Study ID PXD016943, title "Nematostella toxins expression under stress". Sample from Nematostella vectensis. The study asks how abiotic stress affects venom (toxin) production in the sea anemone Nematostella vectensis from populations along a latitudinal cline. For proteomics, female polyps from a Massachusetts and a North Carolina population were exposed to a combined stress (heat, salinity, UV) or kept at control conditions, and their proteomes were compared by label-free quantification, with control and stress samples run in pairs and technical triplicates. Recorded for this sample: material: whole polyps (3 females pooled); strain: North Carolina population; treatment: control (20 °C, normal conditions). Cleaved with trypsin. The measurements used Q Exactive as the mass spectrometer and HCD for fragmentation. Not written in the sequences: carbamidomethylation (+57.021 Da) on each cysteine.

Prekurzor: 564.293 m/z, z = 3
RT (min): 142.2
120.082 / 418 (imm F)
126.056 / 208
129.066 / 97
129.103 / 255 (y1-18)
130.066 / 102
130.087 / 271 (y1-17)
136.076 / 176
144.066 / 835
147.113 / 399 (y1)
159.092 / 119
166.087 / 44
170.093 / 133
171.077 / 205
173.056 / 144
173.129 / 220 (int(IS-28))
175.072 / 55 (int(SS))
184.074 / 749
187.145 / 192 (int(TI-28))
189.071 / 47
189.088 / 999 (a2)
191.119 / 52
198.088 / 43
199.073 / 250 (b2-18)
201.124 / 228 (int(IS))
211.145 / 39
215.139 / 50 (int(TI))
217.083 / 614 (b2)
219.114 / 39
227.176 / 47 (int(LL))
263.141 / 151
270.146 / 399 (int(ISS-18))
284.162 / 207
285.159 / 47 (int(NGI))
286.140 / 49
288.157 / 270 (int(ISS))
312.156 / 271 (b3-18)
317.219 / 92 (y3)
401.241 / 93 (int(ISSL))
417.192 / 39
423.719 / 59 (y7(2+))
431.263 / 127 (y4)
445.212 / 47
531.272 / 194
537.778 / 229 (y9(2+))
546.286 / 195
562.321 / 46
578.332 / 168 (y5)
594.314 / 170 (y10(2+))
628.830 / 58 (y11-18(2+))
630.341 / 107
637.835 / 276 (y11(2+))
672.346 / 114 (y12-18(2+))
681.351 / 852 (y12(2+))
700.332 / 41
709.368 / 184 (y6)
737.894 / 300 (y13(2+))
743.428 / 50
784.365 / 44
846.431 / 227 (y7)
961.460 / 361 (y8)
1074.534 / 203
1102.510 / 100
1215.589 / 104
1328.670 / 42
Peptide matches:
* DTISSLLDHMFNGIK (confident, 99%)
Modifications: none | Molecular formula: C74H119N19O24S | Cleavages seen: 12 of 14 | Protein: Serine/threonine-protein phosphatase 6 regulatory subunit 3 (NEMVEDRAFT_v1g175233, A7SX83) | Position in protein: 246-260